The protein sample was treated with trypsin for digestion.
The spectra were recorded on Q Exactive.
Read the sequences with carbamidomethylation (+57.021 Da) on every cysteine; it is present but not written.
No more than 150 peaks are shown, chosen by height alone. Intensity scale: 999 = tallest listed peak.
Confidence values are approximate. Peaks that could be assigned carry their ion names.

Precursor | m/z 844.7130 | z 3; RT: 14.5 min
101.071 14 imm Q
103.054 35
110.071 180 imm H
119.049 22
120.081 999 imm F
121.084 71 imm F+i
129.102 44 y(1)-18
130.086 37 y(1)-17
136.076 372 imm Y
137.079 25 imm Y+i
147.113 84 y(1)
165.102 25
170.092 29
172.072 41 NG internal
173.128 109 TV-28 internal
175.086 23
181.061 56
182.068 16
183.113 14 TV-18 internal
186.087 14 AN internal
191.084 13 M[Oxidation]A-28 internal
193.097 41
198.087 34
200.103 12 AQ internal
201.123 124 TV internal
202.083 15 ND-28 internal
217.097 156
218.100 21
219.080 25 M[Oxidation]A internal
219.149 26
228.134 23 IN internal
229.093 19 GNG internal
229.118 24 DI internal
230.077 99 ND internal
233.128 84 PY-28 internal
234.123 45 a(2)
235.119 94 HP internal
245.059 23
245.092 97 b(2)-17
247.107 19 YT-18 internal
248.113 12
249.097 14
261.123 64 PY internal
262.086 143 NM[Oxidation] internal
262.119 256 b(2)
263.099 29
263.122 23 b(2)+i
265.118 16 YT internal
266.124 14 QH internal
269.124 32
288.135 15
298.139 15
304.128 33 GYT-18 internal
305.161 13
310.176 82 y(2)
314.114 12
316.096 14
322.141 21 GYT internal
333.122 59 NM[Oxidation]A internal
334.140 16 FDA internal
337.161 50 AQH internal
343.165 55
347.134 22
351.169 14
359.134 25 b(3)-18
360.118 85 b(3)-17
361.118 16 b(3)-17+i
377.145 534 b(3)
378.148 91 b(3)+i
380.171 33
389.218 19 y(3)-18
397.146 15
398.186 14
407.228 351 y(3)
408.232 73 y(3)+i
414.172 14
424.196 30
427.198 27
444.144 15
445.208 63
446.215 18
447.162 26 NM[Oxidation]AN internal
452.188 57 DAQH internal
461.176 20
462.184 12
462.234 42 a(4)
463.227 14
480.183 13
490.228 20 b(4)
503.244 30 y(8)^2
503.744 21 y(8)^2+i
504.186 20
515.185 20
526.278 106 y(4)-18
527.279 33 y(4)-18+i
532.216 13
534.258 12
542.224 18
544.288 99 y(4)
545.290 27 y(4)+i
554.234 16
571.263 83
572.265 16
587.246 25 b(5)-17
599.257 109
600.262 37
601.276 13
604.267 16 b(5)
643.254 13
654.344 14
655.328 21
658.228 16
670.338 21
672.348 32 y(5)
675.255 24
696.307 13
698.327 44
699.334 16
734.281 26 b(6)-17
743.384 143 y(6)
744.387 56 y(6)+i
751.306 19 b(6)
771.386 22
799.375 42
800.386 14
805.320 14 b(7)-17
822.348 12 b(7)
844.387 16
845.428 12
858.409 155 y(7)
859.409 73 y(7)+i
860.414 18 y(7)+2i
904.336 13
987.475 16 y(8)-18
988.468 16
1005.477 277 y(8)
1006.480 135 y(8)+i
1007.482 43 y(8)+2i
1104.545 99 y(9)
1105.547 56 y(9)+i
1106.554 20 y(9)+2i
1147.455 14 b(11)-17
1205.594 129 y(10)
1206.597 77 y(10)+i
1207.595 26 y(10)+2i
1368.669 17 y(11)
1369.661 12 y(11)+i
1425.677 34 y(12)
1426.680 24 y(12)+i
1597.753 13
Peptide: FNDINM[Oxidation]ANGNGYTVFDAQHPYK
Match confidence: 0.99
Modified residues: oxidation on M6
Calculated mass: 2531.1176 Da
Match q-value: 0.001
Precursor neutral mass: 2531.117 Da
Stretches of unproven order: F1-N2, N8-N10